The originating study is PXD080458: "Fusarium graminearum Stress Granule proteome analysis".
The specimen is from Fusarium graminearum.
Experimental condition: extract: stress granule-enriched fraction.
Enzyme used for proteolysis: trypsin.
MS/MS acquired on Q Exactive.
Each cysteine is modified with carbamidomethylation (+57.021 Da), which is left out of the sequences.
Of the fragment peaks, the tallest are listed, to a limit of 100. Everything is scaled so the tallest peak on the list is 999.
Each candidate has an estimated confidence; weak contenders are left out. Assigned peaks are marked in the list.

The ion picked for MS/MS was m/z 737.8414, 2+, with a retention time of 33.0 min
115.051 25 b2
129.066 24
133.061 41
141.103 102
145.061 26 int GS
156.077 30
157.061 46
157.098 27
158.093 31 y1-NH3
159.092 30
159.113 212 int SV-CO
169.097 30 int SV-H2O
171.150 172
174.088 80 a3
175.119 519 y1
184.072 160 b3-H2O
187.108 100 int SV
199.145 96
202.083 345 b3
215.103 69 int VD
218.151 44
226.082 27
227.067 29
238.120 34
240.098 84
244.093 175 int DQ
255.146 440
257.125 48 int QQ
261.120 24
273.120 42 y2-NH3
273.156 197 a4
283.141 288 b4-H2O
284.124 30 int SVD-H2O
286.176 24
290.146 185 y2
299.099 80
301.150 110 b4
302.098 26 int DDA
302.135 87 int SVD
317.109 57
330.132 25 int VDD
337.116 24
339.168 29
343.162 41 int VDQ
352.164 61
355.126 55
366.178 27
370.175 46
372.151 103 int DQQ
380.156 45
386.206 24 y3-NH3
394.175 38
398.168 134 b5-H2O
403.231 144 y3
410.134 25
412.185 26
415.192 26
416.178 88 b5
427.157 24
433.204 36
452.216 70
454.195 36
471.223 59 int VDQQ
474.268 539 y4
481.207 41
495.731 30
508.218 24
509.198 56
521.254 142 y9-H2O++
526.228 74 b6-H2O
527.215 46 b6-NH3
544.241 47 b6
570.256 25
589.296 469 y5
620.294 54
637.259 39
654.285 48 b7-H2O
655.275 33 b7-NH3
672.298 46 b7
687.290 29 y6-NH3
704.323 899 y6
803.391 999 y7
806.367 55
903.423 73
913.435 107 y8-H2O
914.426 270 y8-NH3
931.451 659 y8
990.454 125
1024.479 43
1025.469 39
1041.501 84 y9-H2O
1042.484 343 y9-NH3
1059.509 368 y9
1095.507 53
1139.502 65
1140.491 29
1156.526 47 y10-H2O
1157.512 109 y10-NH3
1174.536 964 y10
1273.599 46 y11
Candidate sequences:
1. GGSVDQQVDDALDR, 99%
Mods: none
Precursor mass error: -0.9 ppm
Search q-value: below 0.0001
Source protein: Transaldolase (FUG_LOCUS55326, A0A4E9E673)
Protein's organism: Gibberella zeae
Stretches of unproven order: none